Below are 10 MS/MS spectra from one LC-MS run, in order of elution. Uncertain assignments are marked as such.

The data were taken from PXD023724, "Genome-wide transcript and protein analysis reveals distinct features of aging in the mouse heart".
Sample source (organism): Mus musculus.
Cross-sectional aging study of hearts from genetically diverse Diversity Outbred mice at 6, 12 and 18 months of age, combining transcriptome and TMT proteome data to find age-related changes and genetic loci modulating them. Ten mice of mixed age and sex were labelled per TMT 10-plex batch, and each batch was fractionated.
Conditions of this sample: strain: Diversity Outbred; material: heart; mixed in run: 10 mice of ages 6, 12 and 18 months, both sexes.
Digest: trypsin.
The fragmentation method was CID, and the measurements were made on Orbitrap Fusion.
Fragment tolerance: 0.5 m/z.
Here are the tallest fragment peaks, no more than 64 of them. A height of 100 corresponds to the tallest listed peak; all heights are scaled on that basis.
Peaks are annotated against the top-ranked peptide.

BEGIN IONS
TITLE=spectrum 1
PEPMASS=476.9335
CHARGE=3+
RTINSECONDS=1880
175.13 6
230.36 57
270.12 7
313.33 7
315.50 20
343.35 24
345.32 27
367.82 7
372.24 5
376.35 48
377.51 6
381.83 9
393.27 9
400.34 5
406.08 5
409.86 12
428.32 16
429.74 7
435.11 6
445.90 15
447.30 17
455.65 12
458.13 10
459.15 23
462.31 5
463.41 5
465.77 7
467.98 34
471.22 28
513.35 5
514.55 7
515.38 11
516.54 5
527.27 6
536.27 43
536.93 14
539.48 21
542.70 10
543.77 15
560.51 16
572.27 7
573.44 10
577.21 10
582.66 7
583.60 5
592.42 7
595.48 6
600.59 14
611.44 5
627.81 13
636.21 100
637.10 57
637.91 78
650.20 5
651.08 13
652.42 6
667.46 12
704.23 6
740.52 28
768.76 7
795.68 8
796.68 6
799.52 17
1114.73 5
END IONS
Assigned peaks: 376.35 = y1 +K(tmt) | 539.48 = y2 +Y | 667.46 = y3 +Q | 409.86 = y4(2+) +E(na) | 515.38 = y6(2+) +PN | 543.77 = y7(2+) +G | 343.35 = b1 +(tmt)-L | 400.34 = b2 +G | 611.44 = b4 +PN | 381.83 = b5(2+) +E(na) | 445.90 = b6(2+) +Q | 527.27 = b7(2+) +Y | 471.22 = parent-18(3+) | 377.51 = y1 13C
Ranked matches:
1) (tmt)-LGPNEQYK(tmt) plus a sodium ion in place of a proton (+21.982 Da), site not determined (probable, 90%)
Taxon: Mus musculus

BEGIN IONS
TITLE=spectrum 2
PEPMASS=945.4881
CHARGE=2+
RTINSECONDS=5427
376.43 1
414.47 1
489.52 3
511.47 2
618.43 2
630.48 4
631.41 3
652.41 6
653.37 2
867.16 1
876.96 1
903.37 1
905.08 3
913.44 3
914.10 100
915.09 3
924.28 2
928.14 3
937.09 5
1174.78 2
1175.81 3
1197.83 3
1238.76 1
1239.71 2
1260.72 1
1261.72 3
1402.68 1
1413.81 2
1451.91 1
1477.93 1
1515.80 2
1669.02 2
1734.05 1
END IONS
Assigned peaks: 376.43 = y1 +K(tmt) | 489.52 = y2 +L | 618.43 = y3 +E | 414.47 = b2 +(tmt)-AI | 630.48 = b4 +TD
Ranked matches:
1) (tmt)-AITDAAMM(ox)AEELK(tmt), carrying a sodium ion in place of a proton (+21.982 Da) at an undetermined site (unlikely, 35%)

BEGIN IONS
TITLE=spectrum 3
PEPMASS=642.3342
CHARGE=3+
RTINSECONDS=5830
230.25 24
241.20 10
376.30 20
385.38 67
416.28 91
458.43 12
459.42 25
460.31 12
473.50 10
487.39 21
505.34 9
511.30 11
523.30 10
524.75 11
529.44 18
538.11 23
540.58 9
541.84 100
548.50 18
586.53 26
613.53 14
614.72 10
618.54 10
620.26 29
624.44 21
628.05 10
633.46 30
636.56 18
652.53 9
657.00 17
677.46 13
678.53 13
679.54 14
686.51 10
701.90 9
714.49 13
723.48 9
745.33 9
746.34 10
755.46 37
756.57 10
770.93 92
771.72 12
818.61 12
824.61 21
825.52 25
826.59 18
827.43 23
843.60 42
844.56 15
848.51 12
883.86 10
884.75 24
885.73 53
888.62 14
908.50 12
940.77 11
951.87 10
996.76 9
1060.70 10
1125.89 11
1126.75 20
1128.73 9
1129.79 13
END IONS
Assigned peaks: 385.38 = y3 +LPR | 613.53 = y5 +VE | 888.62 = y7 +FQ | 1060.70 = y9 +AT | 755.46 = y13(2+) | 416.28 = b2 +(tmt)-AD | 487.39 = b3 +A | 586.53 = b4 +V | 714.49 = b5 +Q | 657.00 = b10(2+) | 770.93 = b12(2+) +VE | 827.43 = b13(2+) +L | 723.48 = y6-18 | 848.51 = b6-17 | 459.42 = a3 | 636.56 = parent-18(3+)
Ranked matches:
1) (tmt)-ADAVQEATFQVELPR plus a sodium ion in place of a proton (+21.982 Da), site not determined (probable, 90%)
Taxon: Mus musculus

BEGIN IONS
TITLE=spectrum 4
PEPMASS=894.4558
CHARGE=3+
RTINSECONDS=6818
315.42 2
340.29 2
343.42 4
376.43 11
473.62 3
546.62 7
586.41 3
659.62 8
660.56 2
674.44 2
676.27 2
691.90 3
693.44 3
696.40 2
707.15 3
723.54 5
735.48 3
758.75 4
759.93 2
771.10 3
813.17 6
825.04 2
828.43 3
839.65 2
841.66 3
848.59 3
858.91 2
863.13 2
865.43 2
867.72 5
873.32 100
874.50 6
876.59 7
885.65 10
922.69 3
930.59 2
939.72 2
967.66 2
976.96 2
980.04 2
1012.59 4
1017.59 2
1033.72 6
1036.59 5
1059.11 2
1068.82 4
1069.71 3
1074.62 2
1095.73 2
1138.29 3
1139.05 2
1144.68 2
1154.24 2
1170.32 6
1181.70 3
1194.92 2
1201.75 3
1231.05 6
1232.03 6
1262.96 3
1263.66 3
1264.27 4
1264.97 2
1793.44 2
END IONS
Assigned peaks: 376.43 = y1 +K(tmt) | 546.62 = y3 +GL | 659.62 = y4 +L | 758.75 = y5 +V | 1033.72 = y8 +GSM | 707.15 = y11(2+) +NNE(na) | 735.48 = y12(2+) +G | 1170.32 = y20(2+) | 343.42 = b1 +(tmt)-L | 825.04 = b13(2+) | 1068.82 = b18(2+) | 848.59 = b6-17 | 1095.73 = b8-18 | 315.42 = a1 | 723.54 = a5 | 660.56 = y4 13C | 759.93 = y5 13C
Ranked matches:
1) (tmt)-LTGSYNTM(ox)VGNNEGSMVLGLK(tmt) and a sodium ion in place of a proton (+21.982 Da), position not fixed by the fragments (probable, 90%)
Taxon: Mus musculus

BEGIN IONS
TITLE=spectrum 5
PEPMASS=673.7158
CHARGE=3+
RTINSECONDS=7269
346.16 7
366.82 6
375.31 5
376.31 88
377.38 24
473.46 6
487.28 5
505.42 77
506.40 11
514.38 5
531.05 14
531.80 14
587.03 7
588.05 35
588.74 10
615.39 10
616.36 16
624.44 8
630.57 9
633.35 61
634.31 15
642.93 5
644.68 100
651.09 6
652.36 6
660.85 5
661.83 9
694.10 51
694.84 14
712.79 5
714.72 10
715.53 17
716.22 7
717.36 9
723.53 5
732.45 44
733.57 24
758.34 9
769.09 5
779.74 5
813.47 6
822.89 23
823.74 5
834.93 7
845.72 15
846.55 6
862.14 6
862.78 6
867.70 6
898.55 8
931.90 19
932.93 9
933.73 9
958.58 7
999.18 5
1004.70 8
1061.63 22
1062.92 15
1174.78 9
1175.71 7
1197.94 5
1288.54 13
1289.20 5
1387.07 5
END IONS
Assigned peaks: 376.31 = y1 +K(tmt) | 505.42 = y2 +E | 633.35 = y3 +Q | 732.45 = y4 +V | 366.82 = y4(2+) | 958.58 = y6 +LI | 1061.63 = b9 | 1174.78 = b10 +L | 588.05 = b10(2+) | 644.68 = b11(2+) +I | 694.10 = b12(2+) +V | 758.34 = b13(2+) +Q | 822.89 = b14(2+) +E | 487.28 = y2-18 | 615.39 = y3-18 | 616.36 = y3-17 | 715.53 = y4-17 | 514.38 = b4-18 | 813.47 = b14-18(2+) | 377.38 = y1 13C | 506.40 = y2 13C | 634.31 = y3 13C | 733.57 = y4 13C | 1175.71 = b10 13C
Ranked matches:
1) (tmt)-TSGGQ(deam)SLAELIVQEK(tmt) (probable, 85%)
Mass error: -2.3 ppm | Matched intensity: 67% | Backbone bonds with an ion: 6 of 14 | Taxon: Mus musculus

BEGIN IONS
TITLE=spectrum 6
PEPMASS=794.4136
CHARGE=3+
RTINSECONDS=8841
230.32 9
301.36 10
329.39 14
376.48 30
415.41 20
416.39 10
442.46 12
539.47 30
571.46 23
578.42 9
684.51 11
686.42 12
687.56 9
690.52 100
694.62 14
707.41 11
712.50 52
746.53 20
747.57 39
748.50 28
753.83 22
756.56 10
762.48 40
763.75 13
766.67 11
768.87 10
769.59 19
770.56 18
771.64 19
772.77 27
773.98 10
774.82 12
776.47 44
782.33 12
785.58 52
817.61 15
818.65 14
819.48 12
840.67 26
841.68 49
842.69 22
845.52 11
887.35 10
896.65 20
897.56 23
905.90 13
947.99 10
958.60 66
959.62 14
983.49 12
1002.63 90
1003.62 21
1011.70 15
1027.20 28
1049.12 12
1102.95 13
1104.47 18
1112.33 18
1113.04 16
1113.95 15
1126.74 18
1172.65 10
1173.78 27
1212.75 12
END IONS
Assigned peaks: 845.52 = y8 | 958.60 = y9 +L | 690.52 = y13(2+) | 905.90 = y17(2+) | 1027.20 = y19(2+) +IE | 329.39 = b1 +(tmt)-V | 442.46 = b2 +I | 571.46 = b3 +E | 1002.63 = b7 | 1172.65 = b9 +LG | 712.50 = b11(2+) +ND(na) | 768.87 = b12(2+) +L | 947.99 = b16(2+) | 983.49 = b17(2+) +A | 1104.47 = b19(2+) +LQ | 756.56 = y7-18 | 301.36 = a1 | 959.62 = y9 13C | 1003.62 = b7 13C
Ranked matches:
1) (tmt)-VIESTQDLGNDLAGVMALQR with a sodium ion in place of a proton (+21.982 Da) (unlocalised) (probable, 90%)
Taxon: Mus musculus

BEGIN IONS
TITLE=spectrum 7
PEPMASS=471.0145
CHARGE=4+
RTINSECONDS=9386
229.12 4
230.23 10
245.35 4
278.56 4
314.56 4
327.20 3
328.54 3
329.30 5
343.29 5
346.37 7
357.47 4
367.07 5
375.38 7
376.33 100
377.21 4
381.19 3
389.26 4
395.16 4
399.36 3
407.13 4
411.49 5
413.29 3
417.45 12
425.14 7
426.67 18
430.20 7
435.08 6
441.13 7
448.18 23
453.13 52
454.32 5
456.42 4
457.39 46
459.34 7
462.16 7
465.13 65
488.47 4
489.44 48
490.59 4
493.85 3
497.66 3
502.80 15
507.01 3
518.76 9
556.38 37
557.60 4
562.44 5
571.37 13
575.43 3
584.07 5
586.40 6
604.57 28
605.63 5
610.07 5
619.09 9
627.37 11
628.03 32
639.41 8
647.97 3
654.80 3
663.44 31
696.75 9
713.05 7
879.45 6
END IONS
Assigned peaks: 376.33 = y1 +K(tmt) | 489.44 = y2 +L | 604.57 = y3 +D | 571.37 = y7(2+) | 628.03 = y8(2+) +L | 663.44 = y9(2+) +A | 713.05 = y10(2+) +V | 329.30 = b1 +(tmt)-V | 457.39 = b2 +Q | 556.38 = b3 +V | 627.37 = b4 +A | 518.76 = b7(2+) +LEE(ca) | 639.41 = b9(2+) +LQ | 696.75 = b10(2+) +D | 586.40 = y3-18 | 619.09 = y8-18(2+) | 377.21 = y1 13C | 490.59 = y2 13C | 605.63 = y3 13C
Ranked matches:
1) (tmt)-VQVALEELQDLK(tmt) + a calcium ion in place of two protons (+37.947 Da) (site open) (probable, 90%)
Taxon: Mus musculus

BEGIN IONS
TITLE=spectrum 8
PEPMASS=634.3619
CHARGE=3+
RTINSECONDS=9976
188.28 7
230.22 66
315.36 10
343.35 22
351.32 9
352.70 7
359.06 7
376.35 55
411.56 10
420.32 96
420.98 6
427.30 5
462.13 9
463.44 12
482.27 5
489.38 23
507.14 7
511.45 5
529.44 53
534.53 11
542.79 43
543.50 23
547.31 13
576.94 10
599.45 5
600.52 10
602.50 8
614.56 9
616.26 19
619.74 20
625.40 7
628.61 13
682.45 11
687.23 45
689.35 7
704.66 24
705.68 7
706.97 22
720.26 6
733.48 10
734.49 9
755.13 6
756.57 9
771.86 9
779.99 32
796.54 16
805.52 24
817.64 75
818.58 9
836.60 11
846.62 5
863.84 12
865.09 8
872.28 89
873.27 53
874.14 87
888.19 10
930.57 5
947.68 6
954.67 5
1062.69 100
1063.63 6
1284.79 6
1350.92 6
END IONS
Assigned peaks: 376.35 = y1 +K(tmt) | 489.38 = y2 +L | 704.66 = y4 +SQ | 817.64 = y5 +L | 954.67 = y6 +D(na) | 687.23 = y10(2+) | 779.99 = y12(2+) +GE | 343.35 = b1 +(tmt)-I | 529.44 = b3 +GE | 733.48 = b5 +GF | 846.62 = b6 +L | 947.68 = b7 +T | 542.79 = b8(2+) +D(na) | 1284.79 = b10 +LS | 706.97 = b11(2+) +Q | 600.52 = y3-17 | 511.45 = b3-18 | 315.36 = a1 | 628.61 = parent-18(3+) | 705.68 = y4 13C | 818.58 = y5 13C
Ranked matches:
1) (tmt)-IGEGFLTDLSQLK(tmt) with a sodium ion in place of a proton (+21.982 Da) (unlocalised) (probable, 90%)
Taxon: Mus musculus

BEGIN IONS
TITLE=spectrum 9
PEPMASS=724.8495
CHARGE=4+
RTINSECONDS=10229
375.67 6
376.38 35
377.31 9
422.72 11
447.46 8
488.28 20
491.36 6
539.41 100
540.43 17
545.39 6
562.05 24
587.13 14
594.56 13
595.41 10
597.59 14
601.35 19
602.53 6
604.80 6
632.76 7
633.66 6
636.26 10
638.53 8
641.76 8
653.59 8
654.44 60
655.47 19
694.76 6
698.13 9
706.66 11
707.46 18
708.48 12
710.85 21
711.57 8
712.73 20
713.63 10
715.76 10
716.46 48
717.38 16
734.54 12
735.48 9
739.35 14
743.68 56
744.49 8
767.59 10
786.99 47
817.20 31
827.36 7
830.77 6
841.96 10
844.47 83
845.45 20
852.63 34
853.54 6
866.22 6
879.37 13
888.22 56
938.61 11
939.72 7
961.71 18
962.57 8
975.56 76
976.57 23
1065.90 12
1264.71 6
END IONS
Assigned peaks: 376.38 = y1 +K(tmt) | 539.41 = y2 +Y | 654.44 = y3 +D | 767.59 = y4 +L | 938.61 = y6 +GN | 694.76 = y10(2+) | 743.68 = y11(2+) +P | 817.20 = y12(2+) +F | 852.63 = y13(2+) +A | 888.22 = y14(2+) +A | 961.71 = y15(2+) +F | 488.28 = b2 +(tmt)-EE | 601.35 = b3 +I | 716.46 = b4 +D | 844.47 = b5 +Q | 975.56 = b6 +M | 1264.71 = b9 +FAA | 706.66 = b10(2+) +F | 734.54 = y11-18(2+) | 377.31 = y1 13C | 540.43 = y2 13C | 602.53 = b3 13C | 655.47 = y3 13C | 717.38 = b4 13C | 845.45 = b5 13C | 939.72 = y6 13C | 976.57 = b6 13C
Ranked matches:
1) (tmt)-EEIDQMFAAFPPDVTGNLDYK(tmt) with a calcium ion in place of two protons (+37.947 Da); the site is not settled (probable, 90%)
Taxon: Mus musculus

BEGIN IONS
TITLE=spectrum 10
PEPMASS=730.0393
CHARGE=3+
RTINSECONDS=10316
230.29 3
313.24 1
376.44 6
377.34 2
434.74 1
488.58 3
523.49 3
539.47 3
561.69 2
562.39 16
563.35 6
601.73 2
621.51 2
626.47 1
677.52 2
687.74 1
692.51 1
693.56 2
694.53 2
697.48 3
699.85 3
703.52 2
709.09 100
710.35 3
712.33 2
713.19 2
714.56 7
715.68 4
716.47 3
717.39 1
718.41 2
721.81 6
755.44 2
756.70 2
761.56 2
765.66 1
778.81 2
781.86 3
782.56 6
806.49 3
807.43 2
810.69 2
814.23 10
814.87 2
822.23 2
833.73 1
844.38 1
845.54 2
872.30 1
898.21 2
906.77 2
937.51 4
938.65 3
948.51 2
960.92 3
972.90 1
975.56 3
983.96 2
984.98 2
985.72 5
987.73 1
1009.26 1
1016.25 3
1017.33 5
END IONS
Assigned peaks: none made
Ranked matches: unknown